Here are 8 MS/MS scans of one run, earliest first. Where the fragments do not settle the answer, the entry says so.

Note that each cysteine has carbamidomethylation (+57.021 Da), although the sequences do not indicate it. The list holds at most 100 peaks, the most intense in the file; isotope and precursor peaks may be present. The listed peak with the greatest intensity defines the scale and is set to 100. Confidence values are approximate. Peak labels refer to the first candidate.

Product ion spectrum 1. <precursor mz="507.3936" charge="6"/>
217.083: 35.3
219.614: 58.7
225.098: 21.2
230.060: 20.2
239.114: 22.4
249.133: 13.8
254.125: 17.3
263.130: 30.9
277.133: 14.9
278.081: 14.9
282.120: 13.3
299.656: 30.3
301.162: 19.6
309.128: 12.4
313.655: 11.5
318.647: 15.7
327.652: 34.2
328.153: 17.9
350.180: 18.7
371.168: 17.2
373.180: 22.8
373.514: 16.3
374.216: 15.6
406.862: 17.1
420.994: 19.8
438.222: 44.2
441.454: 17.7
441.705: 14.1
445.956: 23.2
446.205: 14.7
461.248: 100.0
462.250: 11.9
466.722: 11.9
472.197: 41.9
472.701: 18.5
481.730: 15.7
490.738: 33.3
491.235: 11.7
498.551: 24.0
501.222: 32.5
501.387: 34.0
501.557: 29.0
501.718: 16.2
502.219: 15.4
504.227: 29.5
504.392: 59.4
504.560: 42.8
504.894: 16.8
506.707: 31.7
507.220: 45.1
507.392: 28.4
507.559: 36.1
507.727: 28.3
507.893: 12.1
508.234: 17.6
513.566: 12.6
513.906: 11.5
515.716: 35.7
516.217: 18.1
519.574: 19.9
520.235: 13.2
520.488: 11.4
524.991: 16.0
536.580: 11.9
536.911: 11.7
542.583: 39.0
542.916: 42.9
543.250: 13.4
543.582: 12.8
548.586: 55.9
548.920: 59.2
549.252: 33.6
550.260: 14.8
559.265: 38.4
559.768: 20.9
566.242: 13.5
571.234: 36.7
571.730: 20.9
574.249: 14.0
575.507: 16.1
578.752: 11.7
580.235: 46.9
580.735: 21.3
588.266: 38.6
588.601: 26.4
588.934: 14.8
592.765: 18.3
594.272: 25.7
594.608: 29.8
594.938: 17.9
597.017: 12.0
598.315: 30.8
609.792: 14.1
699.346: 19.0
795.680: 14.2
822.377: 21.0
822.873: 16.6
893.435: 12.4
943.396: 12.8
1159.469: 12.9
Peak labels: 374.216 -> y3, 461.248 -> y4, 299.656 -> y5^2+, 699.346 -> y6, 350.180 -> y6^2+, 893.435 -> y8, 490.738 -> y9^2+, 559.265 -> y10^2+, 373.180 -> y10^3+, 609.792 -> y11^2+, 406.862 -> y11^3+, 519.574 -> y15^3+, 822.377 -> y16^2+, 548.586 -> y16^3+, 594.272 -> y17^3+, 795.680 -> y23^3+, 301.162 -> b3, 438.222 -> b4, 219.614 -> b4^2+, 263.130 -> b5^2+, 327.652 -> b6^2+, 371.168 -> b7^2+, 943.396 -> b9, 472.197 -> b9^2+, 515.716 -> b10^2+, 1159.469 -> b11, 580.235 -> b11^2+, 481.730 -> y9-18^2+, 254.125 -> b5-18^2+, 318.647 -> b6-18^2+, 571.234 -> b11-18^2+, 504.227 -> precursor-18^6+, 504.392 -> precursor-17^6+, 217.083 -> internal-SE, 225.098 -> internal-HS, 239.114 -> internal-HT, 282.120 -> internal-SGH, 328.153 -> b6^2+ M+1, 373.514 -> y10^3+ M+1, 462.250 -> y4 M+1, 472.701 -> b9^2+ M+1, 491.235 -> y9^2+ M+1, 504.560 -> precursor-17^6+ M+1, 516.217 -> b10^2+ M+1, 548.920 -> y16^3+ M+1, 549.252 -> y16^3+ M+2, 559.768 -> y10^2+ M+1, 580.735 -> b11^2+ M+1, 594.608 -> y17^3+ M+1, 594.938 -> y17^3+ M+2, 822.873 -> y16^2+ M+1
Shortlist:
1. RSGHSESSDSEVHSGGSHTHSGHTHSQAR via the M+1 peak 99%
PTMs: none; Share of listed intensity explained: 59%

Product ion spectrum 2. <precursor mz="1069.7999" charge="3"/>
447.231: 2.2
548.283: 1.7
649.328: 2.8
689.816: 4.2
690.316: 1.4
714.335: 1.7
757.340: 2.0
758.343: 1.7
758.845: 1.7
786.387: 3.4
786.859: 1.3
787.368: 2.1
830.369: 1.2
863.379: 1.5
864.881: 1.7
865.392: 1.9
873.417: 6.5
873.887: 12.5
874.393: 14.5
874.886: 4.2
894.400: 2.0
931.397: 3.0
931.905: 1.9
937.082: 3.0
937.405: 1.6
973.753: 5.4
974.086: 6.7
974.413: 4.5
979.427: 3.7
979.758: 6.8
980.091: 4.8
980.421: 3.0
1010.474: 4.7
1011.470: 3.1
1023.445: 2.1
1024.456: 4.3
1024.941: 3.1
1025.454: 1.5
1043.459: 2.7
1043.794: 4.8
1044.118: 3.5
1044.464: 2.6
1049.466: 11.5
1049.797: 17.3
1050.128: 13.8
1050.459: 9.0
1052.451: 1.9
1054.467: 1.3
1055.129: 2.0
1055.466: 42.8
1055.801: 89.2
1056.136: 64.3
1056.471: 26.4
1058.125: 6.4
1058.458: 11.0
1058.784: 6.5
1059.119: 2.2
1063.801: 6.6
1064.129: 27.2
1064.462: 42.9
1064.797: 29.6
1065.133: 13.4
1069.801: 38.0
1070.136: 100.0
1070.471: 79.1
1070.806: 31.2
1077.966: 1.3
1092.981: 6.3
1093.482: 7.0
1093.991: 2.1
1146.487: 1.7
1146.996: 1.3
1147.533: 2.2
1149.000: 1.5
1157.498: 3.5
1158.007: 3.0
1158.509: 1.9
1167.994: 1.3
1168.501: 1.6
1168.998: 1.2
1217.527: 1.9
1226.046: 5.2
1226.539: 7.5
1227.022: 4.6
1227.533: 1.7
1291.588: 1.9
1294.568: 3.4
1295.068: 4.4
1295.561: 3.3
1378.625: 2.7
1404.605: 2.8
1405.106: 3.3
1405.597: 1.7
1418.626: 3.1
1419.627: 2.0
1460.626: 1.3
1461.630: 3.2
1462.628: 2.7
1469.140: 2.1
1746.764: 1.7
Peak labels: 447.231 -> y4, 548.283 -> y5, 649.328 -> y6, 786.387 -> y7, 873.417 -> y8, 1010.474 -> y9, 1147.533 -> y10, 1291.588 -> y12, 1378.625 -> y13, 689.816 -> y13^2+, 786.859 -> y15^2+, 830.369 -> y16^2+, 1746.764 -> y17, 873.887 -> y17^2+, 931.397 -> y18^2+, 1024.456 -> y20^2+, 1092.981 -> y21^2+, 1157.498 -> y22^2+, 1226.046 -> y23^2+, 1294.568 -> y24^2+, 1404.605 -> y26^2+, 979.427 -> y27^3+, 757.340 -> b7, 894.400 -> b8, 1023.445 -> b9, 1461.630 -> b13, 1167.994 -> b22^2+, 1217.527 -> y11-17, 864.881 -> y17-18^2+, 1149.000 -> y22-17^2+, 1063.801 -> precursor-18^3+, 1064.129 -> precursor-17^3+, 1069.801 -> precursor^3+, 690.316 -> y13^2+ M+1, 758.343 -> b7 M+1, 787.368 -> y15^2+ M+1, 874.393 -> y17^2+ M+1, 931.905 -> y18^2+ M+1, 979.758 -> y27^3+ M+1, 980.091 -> y27^3+ M+2, 980.421 -> y27^3+ M+3, 1011.470 -> y9 M+1, 1064.462 -> precursor-17^3+ M+1, 1064.797 -> precursor-17^3+ M+2, 1065.133 -> precursor-17^3+ M+3, 1070.136 -> precursor^3+ M+1, 1070.471 -> precursor^3+ M+2, 1070.806 -> precursor^3+ M+3, 1093.482 -> y21^2+ M+1, 1093.991 -> y21^2+ M+2, 1158.007 -> y22^2+ M+1, 1158.509 -> y22^2+ M+2, 1168.501 -> b22^2+ M+1, 1168.998 -> b22^2+ M+2, 1226.539 -> y23^2+ M+1, 1295.068 -> y24^2+ M+1, 1295.561 -> y24^2+ M+2, 1405.106 -> y26^2+ M+1, 1405.597 -> y26^2+ M+2, 1462.628 -> b13 M+1
Shortlist:
1. GGR[Deamidated]QGYHHEHSVDSSGHSGSHHSHTTSQGR 95%
PTMs: citrullination on R3; Share of listed intensity explained: 59%

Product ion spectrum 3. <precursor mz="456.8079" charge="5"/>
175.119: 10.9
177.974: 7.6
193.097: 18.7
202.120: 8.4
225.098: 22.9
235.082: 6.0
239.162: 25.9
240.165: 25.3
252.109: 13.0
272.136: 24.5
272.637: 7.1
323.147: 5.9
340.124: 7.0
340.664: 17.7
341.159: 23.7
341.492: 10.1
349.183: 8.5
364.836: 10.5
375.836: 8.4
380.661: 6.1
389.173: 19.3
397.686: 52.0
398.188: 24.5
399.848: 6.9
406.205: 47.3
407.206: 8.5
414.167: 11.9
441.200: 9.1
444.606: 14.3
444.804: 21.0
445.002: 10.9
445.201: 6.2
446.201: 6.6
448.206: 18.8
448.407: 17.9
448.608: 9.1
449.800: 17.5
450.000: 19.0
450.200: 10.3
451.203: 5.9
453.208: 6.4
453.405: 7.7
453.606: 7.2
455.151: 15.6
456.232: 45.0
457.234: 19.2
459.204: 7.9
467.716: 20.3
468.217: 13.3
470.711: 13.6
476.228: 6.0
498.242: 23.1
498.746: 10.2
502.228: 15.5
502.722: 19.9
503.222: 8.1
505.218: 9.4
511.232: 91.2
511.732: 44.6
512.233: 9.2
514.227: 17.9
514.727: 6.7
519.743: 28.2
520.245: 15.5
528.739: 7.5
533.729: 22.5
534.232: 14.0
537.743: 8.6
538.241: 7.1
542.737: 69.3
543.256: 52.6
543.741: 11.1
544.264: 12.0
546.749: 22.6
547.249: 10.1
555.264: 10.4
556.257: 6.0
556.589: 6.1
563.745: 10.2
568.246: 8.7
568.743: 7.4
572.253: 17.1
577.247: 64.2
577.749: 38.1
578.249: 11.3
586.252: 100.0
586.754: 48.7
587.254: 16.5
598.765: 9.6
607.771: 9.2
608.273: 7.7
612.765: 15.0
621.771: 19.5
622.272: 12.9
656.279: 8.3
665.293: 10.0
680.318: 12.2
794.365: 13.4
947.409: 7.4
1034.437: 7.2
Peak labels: 175.119 -> y1, 349.183 -> y3, 406.205 -> y4, 272.136 -> y5^2+, 680.318 -> y6, 340.664 -> y6^2+, 794.365 -> y7, 397.686 -> y7^2+, 476.228 -> y8^2+, 519.743 -> y9^2+, 555.264 -> y10^2+, 225.098 -> b2, 340.124 -> b3, 455.151 -> b4, 414.167 -> b7^2+, 470.711 -> b8^2+, 514.227 -> b9^2+, 542.737 -> b10^2+, 586.252 -> b11^2+, 621.771 -> b12^2+, 665.293 -> b13^2+, 389.173 -> y4-17, 467.716 -> y8-17^2+, 511.232 -> y9-17^2+, 546.749 -> y10-17^2+, 505.218 -> b9-18^2+, 533.729 -> b10-18^2+, 577.247 -> b11-18^2+, 612.765 -> b12-18^2+, 656.279 -> b13-18^2+, 453.208 -> precursor-18^5+, 453.405 -> precursor-17^5+, 252.109 -> internal-NH, 272.637 -> y5^2+ M+1, 398.188 -> y7^2+ M+1, 407.206 -> y4 M+1, 453.606 -> precursor-17^5+ M+1, 468.217 -> y8-17^2+ M+1, 511.732 -> y9-17^2+ M+1, 512.233 -> y9-17^2+ M+2, 514.727 -> b9^2+ M+1, 520.245 -> y9^2+ M+1, 534.232 -> b10-18^2+ M+1, 547.249 -> y10-17^2+ M+1, 577.749 -> b11-18^2+ M+1, 578.249 -> b11-18^2+ M+2, 586.754 -> b11^2+ M+1, 587.254 -> b11^2+ M+2, 622.272 -> b12^2+ M+1
Shortlist:
1. HSDDSERLSGSASR[Deamidated]NHHGSSR 90%
PTMs: citrullination on R14; Share of listed intensity explained: 62%

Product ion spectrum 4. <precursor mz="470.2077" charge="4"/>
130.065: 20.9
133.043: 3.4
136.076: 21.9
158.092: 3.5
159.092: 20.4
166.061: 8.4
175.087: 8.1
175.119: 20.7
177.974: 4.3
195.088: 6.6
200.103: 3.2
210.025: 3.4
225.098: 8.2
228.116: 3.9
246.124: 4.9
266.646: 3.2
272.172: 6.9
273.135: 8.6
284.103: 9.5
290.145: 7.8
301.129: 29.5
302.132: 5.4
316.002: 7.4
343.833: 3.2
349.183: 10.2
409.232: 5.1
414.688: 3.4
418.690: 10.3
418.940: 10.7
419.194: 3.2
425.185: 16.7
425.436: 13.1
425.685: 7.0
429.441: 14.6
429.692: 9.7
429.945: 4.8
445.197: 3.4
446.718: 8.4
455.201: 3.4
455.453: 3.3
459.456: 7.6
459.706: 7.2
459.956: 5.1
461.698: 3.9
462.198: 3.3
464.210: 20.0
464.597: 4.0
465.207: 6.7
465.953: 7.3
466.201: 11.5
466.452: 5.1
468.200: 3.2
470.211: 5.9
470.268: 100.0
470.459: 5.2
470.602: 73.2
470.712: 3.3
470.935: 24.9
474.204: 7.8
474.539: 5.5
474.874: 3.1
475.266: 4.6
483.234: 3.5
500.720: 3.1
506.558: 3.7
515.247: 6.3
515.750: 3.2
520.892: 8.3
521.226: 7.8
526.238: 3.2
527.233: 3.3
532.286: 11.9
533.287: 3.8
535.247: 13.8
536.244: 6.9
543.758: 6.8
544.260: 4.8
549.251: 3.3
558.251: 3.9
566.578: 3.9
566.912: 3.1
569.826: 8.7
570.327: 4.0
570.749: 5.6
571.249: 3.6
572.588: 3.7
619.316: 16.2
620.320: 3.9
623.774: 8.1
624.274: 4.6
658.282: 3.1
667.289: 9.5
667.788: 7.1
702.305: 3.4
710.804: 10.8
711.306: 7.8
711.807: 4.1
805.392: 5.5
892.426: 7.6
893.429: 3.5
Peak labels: 175.119 -> y1, 290.145 -> y2, 475.266 -> y4, 159.092 -> y4^3+, 532.286 -> y5, 266.646 -> y5^2+, 619.316 -> y6, 805.392 -> y7, 892.426 -> y8, 446.718 -> y8^2+, 515.247 -> y9^2+, 343.833 -> y9^3+, 543.758 -> y10^2+, 623.774 -> y11^2+, 667.289 -> y12^2+, 445.197 -> y12^3+, 710.804 -> y13^2+, 474.204 -> y13^3+, 526.238 -> y14^3+, 301.129 -> b2, 468.200 -> b12^3+, 158.092 -> y1-17, 535.247 -> y10-17^2+, 658.282 -> y12-18^2+, 527.233 -> b4-17, 273.135 -> a2, 195.088 -> internal-GH, 225.098 -> internal-HS, 133.043 -> imm. C(cam), 136.076 -> imm. Y, 302.132 -> b2 M+1, 474.539 -> y13^3+ M+1, 474.874 -> y13^3+ M+2, 515.750 -> y9^2+ M+1, 533.287 -> y5 M+1, 544.260 -> y10^2+ M+1, 620.320 -> y6 M+1, 624.274 -> y11^2+ M+1, 667.788 -> y12^2+ M+1, 711.306 -> y13^2+ M+1, 711.807 -> y13^2+ M+2, 893.429 -> y8 M+1
Shortlist:
1. YHRSSCGHSWSGGKDR via the M+1 peak 90%
PTMs: only the fixed ones; Share of listed intensity explained: 37%

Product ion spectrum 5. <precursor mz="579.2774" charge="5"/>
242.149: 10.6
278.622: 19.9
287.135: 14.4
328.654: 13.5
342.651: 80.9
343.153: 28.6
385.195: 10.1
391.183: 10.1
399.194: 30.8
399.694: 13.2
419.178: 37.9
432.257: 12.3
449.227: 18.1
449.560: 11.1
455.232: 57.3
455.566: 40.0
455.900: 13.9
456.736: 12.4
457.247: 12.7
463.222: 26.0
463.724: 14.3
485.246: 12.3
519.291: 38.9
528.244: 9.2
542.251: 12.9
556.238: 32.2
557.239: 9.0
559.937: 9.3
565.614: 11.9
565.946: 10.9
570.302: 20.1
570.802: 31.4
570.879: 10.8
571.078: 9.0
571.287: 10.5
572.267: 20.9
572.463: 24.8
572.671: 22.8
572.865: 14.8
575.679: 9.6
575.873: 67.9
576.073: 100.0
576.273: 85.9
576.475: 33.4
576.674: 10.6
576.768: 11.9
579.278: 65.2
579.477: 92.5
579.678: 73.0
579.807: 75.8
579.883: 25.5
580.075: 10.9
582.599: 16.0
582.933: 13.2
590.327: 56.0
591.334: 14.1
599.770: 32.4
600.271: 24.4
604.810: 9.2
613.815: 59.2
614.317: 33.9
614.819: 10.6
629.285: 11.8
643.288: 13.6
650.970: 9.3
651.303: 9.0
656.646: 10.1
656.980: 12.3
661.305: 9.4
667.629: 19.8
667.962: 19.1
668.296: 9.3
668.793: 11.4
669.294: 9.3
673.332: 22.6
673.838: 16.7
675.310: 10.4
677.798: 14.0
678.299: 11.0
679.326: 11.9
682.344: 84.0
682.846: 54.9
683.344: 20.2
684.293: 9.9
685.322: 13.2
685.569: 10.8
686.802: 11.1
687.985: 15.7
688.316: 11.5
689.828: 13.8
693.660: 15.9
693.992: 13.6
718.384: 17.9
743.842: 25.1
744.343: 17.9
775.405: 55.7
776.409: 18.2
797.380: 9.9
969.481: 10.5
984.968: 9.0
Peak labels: 432.257 -> y4, 519.291 -> y5, 590.327 -> y6, 718.384 -> y7, 775.405 -> y8, 456.736 -> y9^2+, 969.481 -> y10, 485.246 -> y10^2+, 570.302 -> y12^2+, 613.815 -> y13^2+, 682.344 -> y14^2+, 455.232 -> y14^3+, 565.614 -> y17^3+, 656.646 -> y20^3+, 419.178 -> b4, 556.238 -> b5, 278.622 -> b5^2+, 684.293 -> b6, 342.651 -> b6^2+, 797.380 -> b7, 399.194 -> b7^2+, 463.222 -> b8^2+, 599.770 -> b11^2+, 643.288 -> b12^2+, 686.802 -> b13^2+, 604.810 -> y13-18^2+, 673.332 -> y14-18^2+, 677.798 -> b13-18^2+, 391.183 -> a4, 528.244 -> a5, 575.679 -> precursor-18^5+, 575.873 -> precursor-17^5+, 579.278 -> precursor^5+, 242.149 -> internal-QL, 287.135 -> internal-QSA, 343.153 -> b6^2+ M+1, 399.694 -> b7^2+ M+1, 455.566 -> y14^3+ M+1, 455.900 -> y14^3+ M+2, 463.724 -> b8^2+ M+1, 557.239 -> b5 M+1, 565.946 -> y17^3+ M+1, 576.073 -> precursor-17^5+ M+1, 576.273 -> precursor-17^5+ M+2, 576.475 -> precursor-17^5+ M+3, 579.477 -> precursor^5+ M+1, 579.678 -> precursor^5+ M+2, 579.883 -> precursor^5+ M+3, 591.334 -> y6 M+1, 600.271 -> b11^2+ M+1, 614.317 -> y13^2+ M+1, 614.819 -> y13^2+ M+2, 656.980 -> y20^3+ M+1, 673.838 -> y14-18^2+ M+1, 678.299 -> b13-18^2+ M+1, 682.846 -> y14^2+ M+1, 683.344 -> y14^2+ M+2, 776.409 -> y8 M+1
Shortlist:
1. HGSHHQLQSADSSR[Deamidated]HSGIGHGQASSAVR 90%
PTMs: citrullination on R14; Share of listed intensity explained: 73%

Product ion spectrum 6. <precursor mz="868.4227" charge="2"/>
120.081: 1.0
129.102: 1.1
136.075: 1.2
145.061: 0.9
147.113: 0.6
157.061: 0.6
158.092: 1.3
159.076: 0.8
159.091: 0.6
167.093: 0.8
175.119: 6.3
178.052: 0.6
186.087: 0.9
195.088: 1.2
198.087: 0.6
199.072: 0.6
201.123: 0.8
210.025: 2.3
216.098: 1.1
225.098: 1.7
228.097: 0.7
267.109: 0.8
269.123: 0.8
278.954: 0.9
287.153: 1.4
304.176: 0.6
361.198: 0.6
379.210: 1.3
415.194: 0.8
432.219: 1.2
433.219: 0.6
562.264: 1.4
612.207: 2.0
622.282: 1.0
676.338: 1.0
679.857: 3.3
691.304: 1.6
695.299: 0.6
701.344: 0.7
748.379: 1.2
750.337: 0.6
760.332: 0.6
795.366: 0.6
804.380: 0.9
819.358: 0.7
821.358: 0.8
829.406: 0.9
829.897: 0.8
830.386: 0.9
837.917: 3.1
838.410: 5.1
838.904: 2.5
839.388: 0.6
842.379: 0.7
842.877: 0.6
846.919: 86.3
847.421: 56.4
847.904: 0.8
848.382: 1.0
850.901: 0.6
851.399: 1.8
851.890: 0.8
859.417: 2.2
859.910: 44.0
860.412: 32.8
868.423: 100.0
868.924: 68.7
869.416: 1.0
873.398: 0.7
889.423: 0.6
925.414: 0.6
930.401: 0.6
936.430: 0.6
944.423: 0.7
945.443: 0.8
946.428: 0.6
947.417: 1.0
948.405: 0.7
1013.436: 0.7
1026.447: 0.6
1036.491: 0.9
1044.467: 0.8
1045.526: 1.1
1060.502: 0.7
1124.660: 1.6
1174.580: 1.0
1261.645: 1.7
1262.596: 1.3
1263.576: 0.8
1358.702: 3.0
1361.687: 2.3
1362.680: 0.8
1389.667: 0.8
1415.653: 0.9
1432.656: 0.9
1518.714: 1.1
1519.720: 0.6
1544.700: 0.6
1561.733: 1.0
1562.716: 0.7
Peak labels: 175.119 -> y1, 432.219 -> y3, 676.338 -> y5, 1045.526 -> y8, 1174.580 -> y9, 304.176 -> b2, 562.264 -> b4, 691.304 -> b5, 819.358 -> b6, 947.417 -> b7, 1060.502 -> b8, 1432.656 -> b11, 1561.733 -> b12, 158.092 -> y1-17, 415.194 -> y3-17, 287.153 -> b2-17, 930.401 -> b7-17, 1415.653 -> b11-17, 1544.700 -> b12-17, 859.417 -> precursor-18^2+, 859.910 -> precursor-17^2+, 868.423 -> precursor^2+, 120.081 -> imm. F, 433.219 -> y3 M+1, 860.412 -> precursor-17^2+ M+1, 868.924 -> precursor^2+ M+1
Shortlist:
1. FREEEQQLSR[Deamidated]QER 70%

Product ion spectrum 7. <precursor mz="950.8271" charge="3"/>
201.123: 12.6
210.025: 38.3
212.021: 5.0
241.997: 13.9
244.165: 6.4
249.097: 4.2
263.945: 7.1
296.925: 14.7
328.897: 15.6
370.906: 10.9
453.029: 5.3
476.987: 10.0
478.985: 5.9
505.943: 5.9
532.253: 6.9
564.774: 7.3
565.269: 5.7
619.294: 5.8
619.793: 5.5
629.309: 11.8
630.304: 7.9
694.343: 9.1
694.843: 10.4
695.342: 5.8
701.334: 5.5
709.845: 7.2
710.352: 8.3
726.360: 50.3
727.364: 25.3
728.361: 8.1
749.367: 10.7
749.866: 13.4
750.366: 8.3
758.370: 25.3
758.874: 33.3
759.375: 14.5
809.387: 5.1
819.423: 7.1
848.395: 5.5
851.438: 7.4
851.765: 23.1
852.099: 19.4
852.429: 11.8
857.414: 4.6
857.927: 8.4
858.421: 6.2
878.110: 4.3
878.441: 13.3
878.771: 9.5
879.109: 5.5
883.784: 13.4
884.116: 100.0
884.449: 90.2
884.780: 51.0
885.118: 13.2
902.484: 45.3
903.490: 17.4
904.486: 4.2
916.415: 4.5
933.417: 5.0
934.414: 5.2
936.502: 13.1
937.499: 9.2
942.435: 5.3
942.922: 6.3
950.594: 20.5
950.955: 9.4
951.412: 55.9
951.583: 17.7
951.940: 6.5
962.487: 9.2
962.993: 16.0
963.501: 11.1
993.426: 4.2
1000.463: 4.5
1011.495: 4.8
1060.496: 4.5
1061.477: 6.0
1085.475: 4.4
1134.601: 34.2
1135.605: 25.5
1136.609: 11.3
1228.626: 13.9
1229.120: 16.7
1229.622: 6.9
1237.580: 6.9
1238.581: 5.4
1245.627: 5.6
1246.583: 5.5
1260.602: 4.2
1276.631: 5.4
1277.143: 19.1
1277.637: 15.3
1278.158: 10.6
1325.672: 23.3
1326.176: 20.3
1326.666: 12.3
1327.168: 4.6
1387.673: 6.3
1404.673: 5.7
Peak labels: 532.253 -> y4, 629.309 -> y5, 726.360 -> y6, 936.502 -> y8, 1134.601 -> y10, 1276.631 -> y22^2+, 883.784 -> y23^3+, 201.123 -> b2, 1245.627 -> y11-17, 727.364 -> y6 M+1, 884.116 -> y23^3+ M+1, 884.449 -> y23^3+ M+2, 884.780 -> y23^3+ M+3, 937.499 -> y8 M+1, 1135.605 -> y10 M+1, 1136.609 -> y10 M+2, 1277.143 -> y22^2+ M+1, 1277.637 -> y22^2+ M+2
Shortlist:
1. TVPPPVNTHQEQMKQPTPLPPPCQK via the M+1 peak 25%
2. TVPPPVNTHQEQMKQ[Deamidated]PTPLPPPCQK 20%
3. TVPPPVNTHQEQ[Deamidated]MKQPTPLPPPCQK 15%
4. TVPPPVNTHQ[Deamidated]EQMKQPTPLPPPCQK 15%

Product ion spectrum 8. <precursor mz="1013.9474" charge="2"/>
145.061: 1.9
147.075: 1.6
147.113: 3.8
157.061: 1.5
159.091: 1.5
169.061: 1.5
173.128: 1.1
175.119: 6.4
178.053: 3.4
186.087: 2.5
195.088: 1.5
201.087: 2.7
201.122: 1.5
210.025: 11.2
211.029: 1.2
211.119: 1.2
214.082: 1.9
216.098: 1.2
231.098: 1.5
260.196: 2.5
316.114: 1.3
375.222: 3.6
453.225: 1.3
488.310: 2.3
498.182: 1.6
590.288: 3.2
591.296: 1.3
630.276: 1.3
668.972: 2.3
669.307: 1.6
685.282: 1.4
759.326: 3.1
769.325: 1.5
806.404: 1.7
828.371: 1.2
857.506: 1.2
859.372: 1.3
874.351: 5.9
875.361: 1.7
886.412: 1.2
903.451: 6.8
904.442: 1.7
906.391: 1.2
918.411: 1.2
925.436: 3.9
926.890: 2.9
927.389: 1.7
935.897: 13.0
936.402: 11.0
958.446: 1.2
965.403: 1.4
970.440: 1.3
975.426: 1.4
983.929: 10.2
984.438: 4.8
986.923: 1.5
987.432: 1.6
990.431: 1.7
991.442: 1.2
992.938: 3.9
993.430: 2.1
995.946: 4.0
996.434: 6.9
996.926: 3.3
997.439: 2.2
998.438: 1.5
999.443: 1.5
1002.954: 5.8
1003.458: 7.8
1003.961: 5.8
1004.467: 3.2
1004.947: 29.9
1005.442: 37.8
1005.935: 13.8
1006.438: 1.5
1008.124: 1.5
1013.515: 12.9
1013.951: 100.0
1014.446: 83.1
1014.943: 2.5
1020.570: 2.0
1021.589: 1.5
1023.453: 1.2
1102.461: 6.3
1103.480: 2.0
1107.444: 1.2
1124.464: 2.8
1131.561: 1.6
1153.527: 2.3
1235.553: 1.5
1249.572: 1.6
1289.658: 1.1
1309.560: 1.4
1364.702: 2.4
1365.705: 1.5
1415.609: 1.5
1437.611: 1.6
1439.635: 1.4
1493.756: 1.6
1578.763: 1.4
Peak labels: 175.119 -> y1, 453.225 -> y3, 590.288 -> y4, 925.436 -> y7, 1153.527 -> y9, 630.276 -> b6, 759.326 -> b7, 874.351 -> b8, 1102.461 -> b10, 1437.611 -> b13, 926.890 -> b16^2+, 211.119 -> b2-17, 1004.947 -> precursor-18^2+, 1013.951 -> precursor^2+, 591.296 -> y4 M+1, 875.361 -> b8 M+1, 927.389 -> b16^2+ M+1, 1005.442 -> precursor-18^2+ M+1, 1014.446 -> precursor^2+ M+1, 1014.943 -> precursor^2+ M+2
Shortlist:
1. AREGSEEDLDALEHMFR + a sodium ion in place of a proton (+21.982 Da) (site open) 90%

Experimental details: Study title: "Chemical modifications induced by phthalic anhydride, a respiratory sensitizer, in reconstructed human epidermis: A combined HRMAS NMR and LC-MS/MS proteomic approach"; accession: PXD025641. organism=Homo sapiens. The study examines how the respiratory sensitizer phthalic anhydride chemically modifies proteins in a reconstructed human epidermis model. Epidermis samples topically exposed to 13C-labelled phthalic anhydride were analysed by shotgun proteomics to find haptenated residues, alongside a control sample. Conditions of this sample: material: reconstructed human epidermis. Enzyme: trypsin. The peptides were measured on Q Exactive HF.